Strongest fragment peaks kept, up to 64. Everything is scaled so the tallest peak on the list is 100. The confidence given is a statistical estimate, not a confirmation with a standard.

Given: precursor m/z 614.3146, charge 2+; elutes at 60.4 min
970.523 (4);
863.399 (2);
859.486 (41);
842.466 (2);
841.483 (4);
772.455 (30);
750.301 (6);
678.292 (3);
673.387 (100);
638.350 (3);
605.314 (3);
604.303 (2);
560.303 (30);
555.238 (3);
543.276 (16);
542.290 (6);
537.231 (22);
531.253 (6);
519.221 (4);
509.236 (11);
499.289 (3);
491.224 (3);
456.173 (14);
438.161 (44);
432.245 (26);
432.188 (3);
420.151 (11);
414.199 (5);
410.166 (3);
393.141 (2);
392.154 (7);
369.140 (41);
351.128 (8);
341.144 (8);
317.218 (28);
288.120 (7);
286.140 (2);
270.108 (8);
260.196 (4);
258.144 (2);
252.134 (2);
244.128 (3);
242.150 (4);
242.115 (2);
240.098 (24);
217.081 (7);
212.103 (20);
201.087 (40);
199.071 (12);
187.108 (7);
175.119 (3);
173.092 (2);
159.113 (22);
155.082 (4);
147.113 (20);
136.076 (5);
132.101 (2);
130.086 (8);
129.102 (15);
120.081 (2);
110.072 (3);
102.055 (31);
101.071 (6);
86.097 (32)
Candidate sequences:
1. ENDPVLGADGKL (prob. 0.95)
2. ENPDVLGADGKL (prob. 0.05)
The peaks leave doubt about the order of one residue pair.
Modified residues: none
Elemental formula: C52H86N14O20
Theoretical neutral mass: 1226.6143 Da
Mass error: +0.3 ppm
Backbone bonds with an ion: 7 of 11
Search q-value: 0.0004
Protein match: SPINK5 protein (SPINK5, A6QQG1)
Measured neutral mass: 1226.615 Da
Specificity: one end was not made by the enzyme
What each peak is, taking the likeliest candidate:
y1+ +L 132.101
y2+ +K 260.196
y3+ +G 317.218
y4+ +D 432.245
y6+ +GA 560.303
y7+ +L 673.387
y8+ +V 772.455
b4+ 456.173
b5+ +V 555.238
y6-H2O+ 542.290
y6-NH3+ 543.276
b4-H2O+ 438.161
b5-H2O+ 537.231
a1+ 102.055
parent-H2O++ 605.314
int. LGA 242.150
L/I immonium 86.097

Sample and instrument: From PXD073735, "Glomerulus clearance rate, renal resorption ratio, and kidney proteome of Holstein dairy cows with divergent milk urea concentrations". Sample organism: Bos taurus. Experimental condition: strain: German Holstein; material: kidney cortex and medulla; medium: total mixed ration, 15% crude protein. enzyme=trypsin. The experiment used Q Exactive HF as its mass spectrometer.